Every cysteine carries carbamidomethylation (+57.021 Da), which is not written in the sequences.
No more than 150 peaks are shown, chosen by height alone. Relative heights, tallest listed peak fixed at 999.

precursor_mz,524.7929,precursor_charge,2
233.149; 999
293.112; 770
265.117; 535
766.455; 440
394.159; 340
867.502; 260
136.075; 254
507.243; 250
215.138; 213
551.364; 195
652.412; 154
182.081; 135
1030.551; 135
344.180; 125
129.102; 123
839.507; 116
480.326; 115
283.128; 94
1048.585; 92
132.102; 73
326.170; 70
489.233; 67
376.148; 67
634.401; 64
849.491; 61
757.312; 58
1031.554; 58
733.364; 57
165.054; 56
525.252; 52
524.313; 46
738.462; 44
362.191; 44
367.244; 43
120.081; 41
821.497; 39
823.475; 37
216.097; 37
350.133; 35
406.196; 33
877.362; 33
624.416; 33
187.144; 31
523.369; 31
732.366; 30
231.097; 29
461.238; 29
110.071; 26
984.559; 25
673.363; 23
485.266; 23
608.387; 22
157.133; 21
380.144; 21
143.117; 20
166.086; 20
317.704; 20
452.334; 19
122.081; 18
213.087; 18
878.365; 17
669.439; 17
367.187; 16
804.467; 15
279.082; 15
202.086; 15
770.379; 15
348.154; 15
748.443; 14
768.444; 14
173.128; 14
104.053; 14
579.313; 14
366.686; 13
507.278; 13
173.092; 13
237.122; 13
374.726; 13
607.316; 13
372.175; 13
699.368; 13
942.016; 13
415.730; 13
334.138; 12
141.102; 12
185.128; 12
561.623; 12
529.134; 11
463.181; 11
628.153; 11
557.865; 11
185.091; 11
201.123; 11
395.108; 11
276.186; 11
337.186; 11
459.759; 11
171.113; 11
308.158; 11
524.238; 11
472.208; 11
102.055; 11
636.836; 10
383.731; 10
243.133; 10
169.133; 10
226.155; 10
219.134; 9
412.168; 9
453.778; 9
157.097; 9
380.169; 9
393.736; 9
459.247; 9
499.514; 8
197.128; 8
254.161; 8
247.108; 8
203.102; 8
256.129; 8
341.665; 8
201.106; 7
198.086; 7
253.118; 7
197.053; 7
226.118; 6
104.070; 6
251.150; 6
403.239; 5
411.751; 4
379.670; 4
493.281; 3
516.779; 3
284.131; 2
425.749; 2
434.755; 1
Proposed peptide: RPIIATNTY
Confidence in the match: 99%
Alternative assignments: none in contention
Calculated mass: 1047.5713 Da; Mass error: -0.0 ppm; Protein: RNA-binding protein 42 (RBM42, Q9BTD8); Neutral mass: 1047.571 Da; Order not shown by the fragments: R1-P2
Assigned peaks: 265.117 y2-H2O, 766.455 b7, 867.502 b8, 136.075 Imm-Y, 551.364 b5, 652.412 b6, 182.081 y1, 839.507 a8, 480.326 b4, 283.128 y2, 634.401 b6-H2O, 849.491 b8-H2O, 738.462 a7, 367.244 b3, 624.416 a6, 523.369 a5, 380.144 y3-NH3, 317.704 b6-H2O++, 452.334 a4, 748.443 b7-H2O, 374.726 b7-H2O++, 276.186 b5++, 383.731 b7++, 254.161 b2, 284.131 y2 isotope

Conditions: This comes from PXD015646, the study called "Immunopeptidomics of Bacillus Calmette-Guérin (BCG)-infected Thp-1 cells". The study looks for mycobacterial peptides presented by HLA molecules on THP-1 macrophages infected with BCG, to find new tuberculosis vaccine antigens. HLA class I (W6/32) peptides were eluted from infected cells under several conditions (live or heat-killed BCG, with or without IFN-gamma plus anti-IL10, harvested at 1 or 7 days). Each sample was split into two HPLC fraction pools. The sample: organism: Homo sapiens infected with Mycobacterium bovis BCG; strain: THP-1; material: macrophage-like cells (PMA-differentiated); treatment: infection with BCG-GFP; extract: HLA class I-bound peptides (W6/32 immunoprecipitation); fraction: pooled odd HPLC fractions. Protease digestion: not performed. Instrument | Orbitrap Fusion Lumos.